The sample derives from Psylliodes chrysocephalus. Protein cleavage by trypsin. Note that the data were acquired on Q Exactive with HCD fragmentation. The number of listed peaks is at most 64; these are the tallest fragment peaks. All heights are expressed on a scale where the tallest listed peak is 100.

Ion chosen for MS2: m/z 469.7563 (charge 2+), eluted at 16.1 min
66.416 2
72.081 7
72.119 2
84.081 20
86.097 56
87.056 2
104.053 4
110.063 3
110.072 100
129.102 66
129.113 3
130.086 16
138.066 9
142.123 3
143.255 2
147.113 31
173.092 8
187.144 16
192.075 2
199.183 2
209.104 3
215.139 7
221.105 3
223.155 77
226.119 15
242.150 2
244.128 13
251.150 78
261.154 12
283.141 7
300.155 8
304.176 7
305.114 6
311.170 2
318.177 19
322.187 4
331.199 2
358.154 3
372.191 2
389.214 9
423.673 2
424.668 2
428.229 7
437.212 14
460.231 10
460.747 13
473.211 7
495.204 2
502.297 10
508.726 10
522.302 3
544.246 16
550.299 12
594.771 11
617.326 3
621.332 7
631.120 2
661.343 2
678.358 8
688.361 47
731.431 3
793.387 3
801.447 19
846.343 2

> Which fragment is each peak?
84.081 is Imm-K-NH3 | 86.097 is Imm-L/I | 87.056 is Imm-N | 110.072 is Imm-H | 129.102 is y1-H2O | 130.086 is y1-NH3 | 147.113 is y1 | 223.155 is a2 | 242.150 is LAG internal | 244.128 is y2-NH3 | 251.150 is b2 | 261.154 is y2 | 300.155 is LAD internal | 304.176 is b3-H2O | 311.170 is b6++ | 318.177 is y3 | 322.187 is b3 | 372.191 is y4-NH3 | 389.214 is y4 | 437.212 is b4 | 460.747 is precursor-H2O++ | 502.297 is y5 | 522.302 is a5 | 550.299 is b5 | 617.326 is y6 | 621.332 is b6 | 678.358 is b7 | 688.361 is y7 | 801.447 is y8

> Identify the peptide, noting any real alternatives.
HLADLAGNK
Confidence: 99%

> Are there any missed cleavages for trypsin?
No site was missed.

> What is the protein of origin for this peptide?
Enolase (PSYICH_LOCUS12029, A0A9P0GK15), residues 199 to 207.

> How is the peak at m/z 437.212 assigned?
It is b4 at m/z 437.212: the first 4 residues (HLAD), charge 1+.

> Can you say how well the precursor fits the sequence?
Against the calculated m/z of 469.7563, the error is -0.1 ppm.